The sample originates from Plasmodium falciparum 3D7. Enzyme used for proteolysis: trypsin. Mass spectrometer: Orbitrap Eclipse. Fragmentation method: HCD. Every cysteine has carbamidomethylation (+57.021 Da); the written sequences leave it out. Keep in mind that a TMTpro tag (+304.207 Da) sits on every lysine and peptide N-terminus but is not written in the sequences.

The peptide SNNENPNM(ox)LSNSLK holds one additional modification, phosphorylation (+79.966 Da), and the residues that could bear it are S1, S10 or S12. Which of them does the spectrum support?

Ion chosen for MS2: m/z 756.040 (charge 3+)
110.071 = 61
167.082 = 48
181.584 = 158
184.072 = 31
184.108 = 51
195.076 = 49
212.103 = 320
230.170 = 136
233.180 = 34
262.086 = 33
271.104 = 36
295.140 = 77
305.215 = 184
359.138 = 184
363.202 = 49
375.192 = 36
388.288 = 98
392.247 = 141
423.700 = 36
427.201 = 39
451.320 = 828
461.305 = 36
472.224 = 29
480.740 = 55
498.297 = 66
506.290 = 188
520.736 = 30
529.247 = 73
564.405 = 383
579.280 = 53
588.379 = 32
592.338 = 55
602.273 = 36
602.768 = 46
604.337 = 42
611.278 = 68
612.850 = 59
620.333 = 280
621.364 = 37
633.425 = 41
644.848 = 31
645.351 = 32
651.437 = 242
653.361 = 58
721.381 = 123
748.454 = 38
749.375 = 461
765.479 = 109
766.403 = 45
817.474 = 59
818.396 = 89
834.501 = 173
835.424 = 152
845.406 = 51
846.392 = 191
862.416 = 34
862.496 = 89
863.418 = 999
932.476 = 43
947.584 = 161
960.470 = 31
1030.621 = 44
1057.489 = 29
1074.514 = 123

The position is S10, as in SNNENPNM(ox)LS(ph)NSLK. The signal assigned to y3 at 651.437 and y4 at 765.479 is compatible with S10 and not with S12. What is seen for b3 at 620.333, b4 at 749.375 and b5 at 863.418 fits S10 and does not fit S1.

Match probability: 99%
Peak identities: y1 +K = 451.320; y2 +L = 564.405; y3 +S = 651.437; y4 +N = 765.479; y5 +S(ph) = 932.476; b1 +S = 392.247; b2 +N = 506.290; b3 +N = 620.333; b4 +E = 749.375; b5 +N = 863.418; b6 +P = 960.470; b7 +N = 1074.514; y3-H2O = 633.425; y4-NH3 = 748.454; y5-H3PO4 = 834.501; y6-H3PO4 = 947.584; y9-H3PO4++ = 653.361; b5-H2O = 845.406; b5-NH3 = 846.392; b7-NH3 = 1057.489; a3 = 592.338; a4 = 721.381; a5 = 835.424; internal NP-CO = 184.108; internal NP = 212.103; internal NM(ox) = 262.086; internal PNM(ox) = 359.138; internal PNM(ox)L = 472.224; cleaved tag = 305.215